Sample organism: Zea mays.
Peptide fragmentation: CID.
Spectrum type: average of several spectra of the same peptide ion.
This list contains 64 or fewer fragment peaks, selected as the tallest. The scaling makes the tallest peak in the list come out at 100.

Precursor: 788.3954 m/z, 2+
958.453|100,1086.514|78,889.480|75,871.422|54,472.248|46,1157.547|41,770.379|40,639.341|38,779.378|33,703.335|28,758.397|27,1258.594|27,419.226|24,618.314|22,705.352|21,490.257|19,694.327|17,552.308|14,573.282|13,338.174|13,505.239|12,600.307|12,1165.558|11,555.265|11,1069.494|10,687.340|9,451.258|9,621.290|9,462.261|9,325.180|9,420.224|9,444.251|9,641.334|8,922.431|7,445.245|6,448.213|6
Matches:
1. GLFTAQSTMSTLYR [0.99]
Mods: none
Intensity explained: 79%
Peak assignments:
958.453  y8
1086.514  y9
871.422  y7
472.248  b5-H2O
1157.547  y10
770.379  y6
639.341  y5
779.378  parent-H2O^2
703.335  y12^2
1258.594  y11
419.226  b4
618.314  b6
705.352  b7
490.257  b5
694.327  y12-H2O^2
552.308  y4
338.174  y2
600.307  b6-H2O
1069.494  y9-NH3
687.340  b7-H2O
451.258  y3
621.290  y11-NH3^2
462.261  a5
420.224  b4 M+1
448.213  int FTAQ